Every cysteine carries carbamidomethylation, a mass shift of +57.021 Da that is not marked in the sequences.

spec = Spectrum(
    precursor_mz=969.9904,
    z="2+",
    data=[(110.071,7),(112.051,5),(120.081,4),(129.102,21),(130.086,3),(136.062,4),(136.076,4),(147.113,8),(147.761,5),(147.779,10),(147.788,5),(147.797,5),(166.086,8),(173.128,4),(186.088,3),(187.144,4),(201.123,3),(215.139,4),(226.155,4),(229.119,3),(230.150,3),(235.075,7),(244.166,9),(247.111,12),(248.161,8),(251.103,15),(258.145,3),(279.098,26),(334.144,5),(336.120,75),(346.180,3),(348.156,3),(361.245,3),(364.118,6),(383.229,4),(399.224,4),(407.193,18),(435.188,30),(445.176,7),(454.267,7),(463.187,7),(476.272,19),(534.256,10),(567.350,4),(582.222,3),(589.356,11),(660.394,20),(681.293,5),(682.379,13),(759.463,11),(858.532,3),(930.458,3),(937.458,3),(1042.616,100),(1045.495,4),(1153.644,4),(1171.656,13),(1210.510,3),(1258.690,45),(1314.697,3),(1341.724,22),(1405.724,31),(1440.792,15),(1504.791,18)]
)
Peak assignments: {"y1-H2O": 129.102, "y1-NH3": 130.086, "immonium Y": 136.076, "y1": 147.113, "int(IT-CO)": 187.144, "int(ID-CO)": 201.123, "int(IT)": 215.139, "int(ID)": 229.119, "y2-H2O": 230.150, "int(M[Oxidation]S)": 235.075, "int(VM[Oxidation])": 247.111, "y2": 248.161, "a2": 251.103, "b2": 279.098, "int(VM[Oxidation]S)": 334.144, "b3": 336.120, "int(VVM[Oxidation])": 346.180, "y3": 361.245, "int(M[Oxidation]SE)": 364.118, "int(PSVV)": 383.229, "int(VAID)": 399.224, "a4": 407.193, "b4": 435.188, "int(PSVVA)": 454.267, "int(VM[Oxidation]SE)": 463.187, "y4": 476.272, "b5": 534.256, "int(PSVVAI)": 567.350, "y5": 589.356, "y6": 660.394, "b6": 681.293, "y7": 759.463, "y8": 858.532, "y10": 1042.616, "y11-H2O": 1153.644, "y11": 1171.656, "y12": 1258.690, "y13-CH4SO": 1341.724, "y13": 1405.724, "y14-CH4SO": 1440.792, "y14": 1504.791}
Top hit: DYGVVM[Oxidation]SEPSVVAIDITK 99%
Modifications: oxidation on M6; Formula: C85H139N19O30S; Error: +0.3 ppm; Backbone bonds with an ion: 15 of 17; Measured neutral mass: 1937.966 Da; Residues the ladder does not order: D1-Y2, P9-S10

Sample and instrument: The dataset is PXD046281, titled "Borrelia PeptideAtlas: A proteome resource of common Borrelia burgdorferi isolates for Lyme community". The sample under study is from Borreliella burgdorferi. Sample conditions: run type: fraction series; strain: B31-5A4; extract: total proteome, high pH reversed-phase fractionation; fraction: fraction 2.